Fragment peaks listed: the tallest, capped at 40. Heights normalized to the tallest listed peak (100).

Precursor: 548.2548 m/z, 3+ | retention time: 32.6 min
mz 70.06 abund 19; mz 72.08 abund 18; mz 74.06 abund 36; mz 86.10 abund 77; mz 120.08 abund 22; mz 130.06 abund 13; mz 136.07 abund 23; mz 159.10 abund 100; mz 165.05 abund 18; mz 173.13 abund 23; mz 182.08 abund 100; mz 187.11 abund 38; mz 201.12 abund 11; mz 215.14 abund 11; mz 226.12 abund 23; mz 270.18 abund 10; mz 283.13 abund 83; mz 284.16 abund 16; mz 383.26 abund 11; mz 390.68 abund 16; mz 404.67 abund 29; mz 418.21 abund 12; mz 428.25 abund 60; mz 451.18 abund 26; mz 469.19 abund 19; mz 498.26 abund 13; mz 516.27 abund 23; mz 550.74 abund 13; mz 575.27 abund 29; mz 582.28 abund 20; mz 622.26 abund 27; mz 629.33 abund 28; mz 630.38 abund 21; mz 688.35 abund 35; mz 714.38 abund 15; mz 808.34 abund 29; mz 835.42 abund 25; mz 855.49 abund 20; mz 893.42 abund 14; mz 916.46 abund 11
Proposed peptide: GHGDTPGWFLDDTPK
Confidence: fairly confident
Mods: none
Explained intensity: 30%
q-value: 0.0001
Protein: Transketolase (tkt, G4T0K3)
Protein positions: 195-209
Taxon: Methylotuvimicrobium alcaliphilum
Neutral mass: 1641.743 Da
Residues the ladder does not order: G1-G7, D11-P14
Annotation:
mz,ion
70.06,Imm-P
74.06,y1^2
86.10,Imm-L/I
120.08,Imm-F
404.67,b8^2
418.21,y7^2
575.27,y5
622.26,b7
688.35,y6
808.34,b8
835.42,y7

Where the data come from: Sample origin: Methylotuvimicrobium alcaliphilum 20Z. Sample details: material: cells; medium: Pi medium with methane. The protein sample was treated with trypsin for digestion. The instrument was 6550 iFunnel Q-TOF LC/MS.